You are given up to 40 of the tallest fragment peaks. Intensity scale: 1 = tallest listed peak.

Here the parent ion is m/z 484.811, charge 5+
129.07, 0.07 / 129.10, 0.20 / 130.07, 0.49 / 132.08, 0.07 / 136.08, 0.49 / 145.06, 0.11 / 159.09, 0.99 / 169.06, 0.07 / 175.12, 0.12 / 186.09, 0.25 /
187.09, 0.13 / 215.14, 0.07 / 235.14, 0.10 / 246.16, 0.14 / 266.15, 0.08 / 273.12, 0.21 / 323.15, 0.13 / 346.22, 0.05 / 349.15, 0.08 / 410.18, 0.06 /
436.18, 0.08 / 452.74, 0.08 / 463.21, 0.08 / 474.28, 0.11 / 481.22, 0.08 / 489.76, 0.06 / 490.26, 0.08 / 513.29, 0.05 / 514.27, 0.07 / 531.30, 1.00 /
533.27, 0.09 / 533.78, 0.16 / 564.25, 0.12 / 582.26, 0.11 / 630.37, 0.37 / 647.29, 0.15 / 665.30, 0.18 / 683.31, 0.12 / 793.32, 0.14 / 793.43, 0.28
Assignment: IESDYVKPSYGGHEDDGDDGHK (60%); else another sequence or form (40%)
Precursor neutral mass: 2419.019 Da
What each peak is: y1-18 129.10, imm Y 136.08, a2 215.14, prec-18^5 481.22, y15^2 793.32

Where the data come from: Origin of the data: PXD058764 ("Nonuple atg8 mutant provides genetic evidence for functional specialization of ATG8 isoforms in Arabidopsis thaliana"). Organism(s): Arabidopsis thaliana. Sample details: strain: Col-0; material: seedlings, 7-day-old; extract: streptavidin pull-down of biotinylated proteins, on-bead trypsin digest. Protein digestion was performed with trypsin. Spectra from Orbitrap Exploris 480, fragmentation method HCD.